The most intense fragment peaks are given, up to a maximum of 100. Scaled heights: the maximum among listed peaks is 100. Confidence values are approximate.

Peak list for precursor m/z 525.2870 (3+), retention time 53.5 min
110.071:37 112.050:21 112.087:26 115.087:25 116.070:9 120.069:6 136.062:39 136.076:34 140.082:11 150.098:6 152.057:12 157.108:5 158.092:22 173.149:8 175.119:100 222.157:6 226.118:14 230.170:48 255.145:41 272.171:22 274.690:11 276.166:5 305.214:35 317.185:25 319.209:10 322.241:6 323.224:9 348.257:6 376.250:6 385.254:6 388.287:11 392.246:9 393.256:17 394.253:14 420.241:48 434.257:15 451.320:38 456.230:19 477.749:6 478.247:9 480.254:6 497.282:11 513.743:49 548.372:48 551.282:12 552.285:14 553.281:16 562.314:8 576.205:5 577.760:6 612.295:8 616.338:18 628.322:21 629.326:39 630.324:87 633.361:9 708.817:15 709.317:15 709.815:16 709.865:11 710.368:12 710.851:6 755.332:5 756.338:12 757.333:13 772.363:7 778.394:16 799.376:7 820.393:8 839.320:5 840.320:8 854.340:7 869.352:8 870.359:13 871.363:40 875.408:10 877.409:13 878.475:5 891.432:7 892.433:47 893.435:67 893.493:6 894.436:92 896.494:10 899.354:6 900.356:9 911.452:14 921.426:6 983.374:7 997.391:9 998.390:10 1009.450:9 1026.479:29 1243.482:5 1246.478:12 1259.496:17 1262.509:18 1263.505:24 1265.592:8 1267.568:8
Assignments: y1 +K(tmtpro) 451.320, y2 +P 548.372, y2++ 274.690, b3 +(tmtpro)-RGD 633.361, b3++ 317.185, b5 +YD 911.452, b5++ 456.230, b6 +D 1026.479, b6++ 513.743, b3-NH3 616.338, b5-H2O 893.435, b6-NH3 1009.450, immonium R-NH3 112.087, immonium Y 136.076, cleaved tag 305.214
Best candidate: (tmtpro)-RGDYDDPK(tmtpro)
Est. probability: 85%
Calculated monoisotopic mass: 1572.8393 Da; Precursor mass error: -0.1 ppm; Backbone bonds with an ion: 4 of 7; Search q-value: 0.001; From protein: General transcription factor 3C polypeptide 1 (GTF3C1, Q12789); Location: 1354-1361; Protein's organism: Homo sapiens; Neutral mass: 1572.839 Da

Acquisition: The specimen is from Homo sapiens. Protease: trypsin. MS2 spectra: HCD, acquired on Orbitrap Exploris 480.